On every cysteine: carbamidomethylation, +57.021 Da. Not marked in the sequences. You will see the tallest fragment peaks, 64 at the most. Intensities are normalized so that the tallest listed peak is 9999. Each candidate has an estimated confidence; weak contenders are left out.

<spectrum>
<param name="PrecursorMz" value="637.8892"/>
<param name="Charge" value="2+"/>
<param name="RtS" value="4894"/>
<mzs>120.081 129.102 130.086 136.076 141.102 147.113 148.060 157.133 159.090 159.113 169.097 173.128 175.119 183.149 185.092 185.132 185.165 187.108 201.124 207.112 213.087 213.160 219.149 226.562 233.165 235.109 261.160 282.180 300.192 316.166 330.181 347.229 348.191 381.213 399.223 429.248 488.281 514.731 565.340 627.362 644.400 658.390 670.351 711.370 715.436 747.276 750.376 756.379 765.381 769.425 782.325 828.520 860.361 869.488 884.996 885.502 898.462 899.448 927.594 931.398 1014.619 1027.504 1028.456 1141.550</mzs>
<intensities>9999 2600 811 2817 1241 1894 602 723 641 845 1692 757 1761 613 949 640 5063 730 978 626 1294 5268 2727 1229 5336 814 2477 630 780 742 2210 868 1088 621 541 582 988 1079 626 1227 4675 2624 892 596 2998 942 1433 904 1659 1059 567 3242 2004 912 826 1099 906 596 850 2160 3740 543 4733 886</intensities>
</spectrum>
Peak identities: 147.113: y1+ | 347.229: y3+ | 644.400: y6+ | 715.436: y7+ | 828.520: y8+ | 927.594: y9+ | 1014.619: y10+ | 261.160: b2+ | 348.191: b3+ | 129.102: y1-H2O+ | 130.086: y1-NH3+ | 330.181: b3-H2O+ | 429.248: b4-H2O+ | 233.165: a2+ | 282.180: int LAP | 300.192: int SVL | 399.223: int PSLT | 120.081: imm F
Interpretation: IFSVLAPSLTVK
Certainty: 99%
Modifications: none; Mass error: -0.6 ppm; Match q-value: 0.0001; Protein's organism: Fervidobacterium pennivorans; Measured neutral mass: 1273.764 Da

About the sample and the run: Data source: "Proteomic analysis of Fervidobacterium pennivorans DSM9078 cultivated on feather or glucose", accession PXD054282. The sample material stems from Fervidobacterium pennivorans DSM 9078. The sample: strain: DSM 9078; genome: CP003260. Proteins were cut into peptides with trypsin. Which instrument? Orbitrap Exploris 480.